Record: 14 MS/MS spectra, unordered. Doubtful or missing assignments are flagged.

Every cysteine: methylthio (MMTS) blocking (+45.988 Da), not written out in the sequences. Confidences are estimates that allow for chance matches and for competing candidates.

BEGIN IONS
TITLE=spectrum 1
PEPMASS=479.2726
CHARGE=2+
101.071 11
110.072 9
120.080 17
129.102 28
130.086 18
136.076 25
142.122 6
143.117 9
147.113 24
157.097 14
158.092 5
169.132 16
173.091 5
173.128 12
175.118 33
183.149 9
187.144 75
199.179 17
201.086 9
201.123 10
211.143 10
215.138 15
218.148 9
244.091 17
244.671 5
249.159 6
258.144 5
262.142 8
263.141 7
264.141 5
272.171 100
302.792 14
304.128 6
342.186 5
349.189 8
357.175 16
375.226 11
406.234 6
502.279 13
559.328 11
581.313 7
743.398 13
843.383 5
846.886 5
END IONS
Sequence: unknown
Precursor neutral mass: 956.531 Da

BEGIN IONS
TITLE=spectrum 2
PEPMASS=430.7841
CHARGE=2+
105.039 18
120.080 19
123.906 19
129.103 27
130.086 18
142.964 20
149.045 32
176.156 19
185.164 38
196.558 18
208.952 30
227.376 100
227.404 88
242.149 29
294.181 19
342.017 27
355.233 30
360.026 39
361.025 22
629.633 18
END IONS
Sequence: unassigned
Precursor neutral mass: 859.554 Da

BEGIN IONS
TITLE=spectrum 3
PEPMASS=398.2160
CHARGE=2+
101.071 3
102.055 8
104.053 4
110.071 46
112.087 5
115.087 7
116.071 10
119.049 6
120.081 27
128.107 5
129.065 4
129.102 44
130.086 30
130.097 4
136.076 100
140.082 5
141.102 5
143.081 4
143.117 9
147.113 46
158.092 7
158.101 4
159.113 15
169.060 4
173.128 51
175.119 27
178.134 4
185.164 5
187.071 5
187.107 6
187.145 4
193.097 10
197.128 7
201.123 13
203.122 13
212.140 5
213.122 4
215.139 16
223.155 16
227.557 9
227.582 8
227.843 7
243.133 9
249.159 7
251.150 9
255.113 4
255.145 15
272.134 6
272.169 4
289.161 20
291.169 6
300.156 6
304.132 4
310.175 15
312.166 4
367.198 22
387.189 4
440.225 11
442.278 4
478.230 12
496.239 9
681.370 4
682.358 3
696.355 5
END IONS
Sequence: none found
Precursor neutral mass: 794.417 Da

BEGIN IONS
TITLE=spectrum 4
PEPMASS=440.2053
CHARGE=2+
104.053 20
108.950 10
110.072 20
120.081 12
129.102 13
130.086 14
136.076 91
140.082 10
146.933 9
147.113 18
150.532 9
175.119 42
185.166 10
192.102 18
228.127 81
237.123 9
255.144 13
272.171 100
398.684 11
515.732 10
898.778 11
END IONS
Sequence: unidentified
Precursor neutral mass: 878.396 Da

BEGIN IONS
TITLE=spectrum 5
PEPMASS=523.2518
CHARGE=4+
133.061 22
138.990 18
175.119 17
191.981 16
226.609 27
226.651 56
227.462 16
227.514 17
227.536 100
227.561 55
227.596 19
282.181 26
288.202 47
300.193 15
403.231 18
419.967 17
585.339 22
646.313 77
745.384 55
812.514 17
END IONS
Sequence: no confident match
Precursor neutral mass: 2088.978 Da

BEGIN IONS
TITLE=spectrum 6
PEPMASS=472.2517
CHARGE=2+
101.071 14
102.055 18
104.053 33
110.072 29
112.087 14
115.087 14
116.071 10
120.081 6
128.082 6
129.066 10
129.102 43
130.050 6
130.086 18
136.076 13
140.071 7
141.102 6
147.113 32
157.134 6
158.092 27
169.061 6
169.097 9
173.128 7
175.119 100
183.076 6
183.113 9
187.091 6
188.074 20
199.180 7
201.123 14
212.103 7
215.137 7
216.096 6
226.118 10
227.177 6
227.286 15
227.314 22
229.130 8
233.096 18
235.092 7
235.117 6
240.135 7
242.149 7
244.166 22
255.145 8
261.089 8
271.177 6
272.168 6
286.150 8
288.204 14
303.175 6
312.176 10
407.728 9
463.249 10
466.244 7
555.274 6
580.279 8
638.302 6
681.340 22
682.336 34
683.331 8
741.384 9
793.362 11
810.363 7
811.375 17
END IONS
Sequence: none found
Precursor neutral mass: 942.489 Da

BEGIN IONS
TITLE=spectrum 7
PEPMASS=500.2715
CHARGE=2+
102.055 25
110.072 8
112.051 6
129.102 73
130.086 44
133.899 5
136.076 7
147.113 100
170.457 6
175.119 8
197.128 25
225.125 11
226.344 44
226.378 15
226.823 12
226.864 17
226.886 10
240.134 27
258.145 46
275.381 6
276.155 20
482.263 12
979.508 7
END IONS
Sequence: no reliable match
Precursor neutral mass: 998.528 Da

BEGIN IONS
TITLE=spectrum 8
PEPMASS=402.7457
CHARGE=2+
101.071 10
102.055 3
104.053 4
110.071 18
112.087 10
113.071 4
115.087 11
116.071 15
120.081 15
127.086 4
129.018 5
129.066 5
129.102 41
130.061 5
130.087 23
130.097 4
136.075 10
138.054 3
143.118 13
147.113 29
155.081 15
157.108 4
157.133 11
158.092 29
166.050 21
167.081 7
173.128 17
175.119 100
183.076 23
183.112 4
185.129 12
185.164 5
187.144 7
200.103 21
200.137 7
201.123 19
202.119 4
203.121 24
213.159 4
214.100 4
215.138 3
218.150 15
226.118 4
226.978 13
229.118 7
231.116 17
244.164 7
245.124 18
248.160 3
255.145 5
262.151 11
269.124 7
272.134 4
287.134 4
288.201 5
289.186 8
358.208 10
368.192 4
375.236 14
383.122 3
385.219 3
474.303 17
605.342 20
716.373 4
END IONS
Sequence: unidentified
Precursor neutral mass: 803.477 Da

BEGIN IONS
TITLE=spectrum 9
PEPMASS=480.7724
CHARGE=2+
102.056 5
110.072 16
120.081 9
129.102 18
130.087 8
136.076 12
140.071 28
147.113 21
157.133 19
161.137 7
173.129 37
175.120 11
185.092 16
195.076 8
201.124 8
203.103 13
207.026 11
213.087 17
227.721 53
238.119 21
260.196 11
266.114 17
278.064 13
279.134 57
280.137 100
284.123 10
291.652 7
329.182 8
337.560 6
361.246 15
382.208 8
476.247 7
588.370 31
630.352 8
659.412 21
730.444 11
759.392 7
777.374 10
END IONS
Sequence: ETAAGGLTLK [near certain]
Chemical formula: C41H73N11O15 | Precursor mass error: +1.5 ppm | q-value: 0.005 | Taxon: Homo sapiens | Precursor neutral mass: 959.530 Da
Marked peaks: y1 = 147.11; y2 = 260.20; y3 = 361.25; y6 = 588.37; y7 = 659.41; y8 = 730.44; y1-18 = 129.10; y1-17 = 130.09; b2-18 = 213.09; b3-18 = 284.12; a1 = 102.06; a2 = 203.10; GGLT internal = 329.18

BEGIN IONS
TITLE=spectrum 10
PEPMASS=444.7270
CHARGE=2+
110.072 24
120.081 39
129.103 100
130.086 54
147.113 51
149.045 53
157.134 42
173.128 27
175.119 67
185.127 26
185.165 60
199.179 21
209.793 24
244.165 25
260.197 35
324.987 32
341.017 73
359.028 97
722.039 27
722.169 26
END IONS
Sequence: unidentified
Precursor neutral mass: 887.439 Da

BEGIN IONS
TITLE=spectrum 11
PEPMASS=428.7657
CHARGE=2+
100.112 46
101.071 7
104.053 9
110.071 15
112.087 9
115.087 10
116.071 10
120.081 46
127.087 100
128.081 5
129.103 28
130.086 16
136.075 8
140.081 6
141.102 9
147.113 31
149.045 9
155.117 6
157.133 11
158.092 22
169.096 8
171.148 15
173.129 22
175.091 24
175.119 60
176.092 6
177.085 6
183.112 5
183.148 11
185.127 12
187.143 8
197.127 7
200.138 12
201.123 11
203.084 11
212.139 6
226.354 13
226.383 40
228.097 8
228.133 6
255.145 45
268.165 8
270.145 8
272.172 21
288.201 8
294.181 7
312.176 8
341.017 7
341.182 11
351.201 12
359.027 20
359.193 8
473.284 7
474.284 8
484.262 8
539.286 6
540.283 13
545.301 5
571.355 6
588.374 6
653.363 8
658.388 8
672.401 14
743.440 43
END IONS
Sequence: no confident match
Precursor neutral mass: 855.517 Da

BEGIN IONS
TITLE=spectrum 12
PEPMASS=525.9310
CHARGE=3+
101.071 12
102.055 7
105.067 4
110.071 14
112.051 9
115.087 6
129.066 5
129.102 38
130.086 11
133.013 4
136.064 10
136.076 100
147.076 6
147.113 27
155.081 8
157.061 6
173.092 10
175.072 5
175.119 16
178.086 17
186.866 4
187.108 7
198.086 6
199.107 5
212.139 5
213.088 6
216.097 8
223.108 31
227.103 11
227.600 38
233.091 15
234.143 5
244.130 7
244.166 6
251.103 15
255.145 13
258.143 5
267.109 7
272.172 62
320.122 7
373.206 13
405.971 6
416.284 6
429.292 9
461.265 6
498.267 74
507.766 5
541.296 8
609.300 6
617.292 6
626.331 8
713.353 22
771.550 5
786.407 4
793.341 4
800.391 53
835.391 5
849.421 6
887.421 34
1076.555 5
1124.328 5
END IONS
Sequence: KDVPDSQQHPAPEK [likely]
Precursor neutral mass: 1574.771 Da
Marked peaks: y1 = 147.11; y3 = 373.21; y3^2 = 187.11; y5 = 541.30; y11^2 = 617.29; b2 = 244.13; y1-18 = 129.10; y1-17 = 130.09; y2-18 = 258.14; b2-17 = 227.10; immonium Q = 101.07; immonium E = 102.06; immonium H = 110.07

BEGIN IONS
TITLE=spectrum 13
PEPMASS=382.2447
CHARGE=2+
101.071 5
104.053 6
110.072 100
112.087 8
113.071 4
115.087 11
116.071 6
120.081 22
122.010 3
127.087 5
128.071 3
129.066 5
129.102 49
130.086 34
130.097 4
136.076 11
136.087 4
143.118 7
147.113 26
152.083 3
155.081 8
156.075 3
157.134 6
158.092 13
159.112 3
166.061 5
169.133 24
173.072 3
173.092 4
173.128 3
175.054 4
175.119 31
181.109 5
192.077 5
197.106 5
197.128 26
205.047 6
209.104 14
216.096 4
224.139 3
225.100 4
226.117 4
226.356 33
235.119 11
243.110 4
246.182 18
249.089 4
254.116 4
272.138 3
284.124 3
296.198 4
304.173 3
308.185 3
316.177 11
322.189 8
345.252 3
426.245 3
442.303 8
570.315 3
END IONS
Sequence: IAHPVVK [toss-up]
Precursor neutral mass: 762.475 Da
Marked peaks: y1 = 147.11; y2 = 246.18; y3 = 345.25; y4 = 442.30; b3 = 322.19; y1-18 = 129.10; y1-17 = 130.09; b3-18 = 304.17; a2 = 157.13; PVV internal = 296.20; immonium H = 110.07

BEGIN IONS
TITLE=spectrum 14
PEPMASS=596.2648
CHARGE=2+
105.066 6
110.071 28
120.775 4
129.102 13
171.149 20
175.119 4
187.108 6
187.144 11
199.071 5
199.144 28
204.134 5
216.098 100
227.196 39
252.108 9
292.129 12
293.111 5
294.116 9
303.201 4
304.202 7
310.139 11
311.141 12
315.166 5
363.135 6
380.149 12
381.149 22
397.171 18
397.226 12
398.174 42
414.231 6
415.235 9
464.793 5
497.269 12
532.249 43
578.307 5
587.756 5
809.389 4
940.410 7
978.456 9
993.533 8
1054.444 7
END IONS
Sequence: HNMSGGEFQGK [likely]
Precursor neutral mass: 1190.515 Da
Marked peaks: y2 = 204.13; y8 = 809.39; y9 = 940.41; y10 = 1054.44; b2 = 252.11; y1-18 = 129.10; y2-17 = 187.11; y3-17 = 315.17; precursor-17^2 = 587.76; immonium H = 110.07

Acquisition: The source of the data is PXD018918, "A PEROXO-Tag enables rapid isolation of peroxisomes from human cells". This one is from Homo sapiens. The study introduces a peroxisome-targeted 3XHA epitope tag (PEROXO-Tag) and an anti-HA immunoprecipitation workflow for rapid isolation of peroxisomes from HEK293T cells, characterised by proteomics. Digestion protease: trypsin. Tandem mass spectra were obtained on Q Exactive HF-X.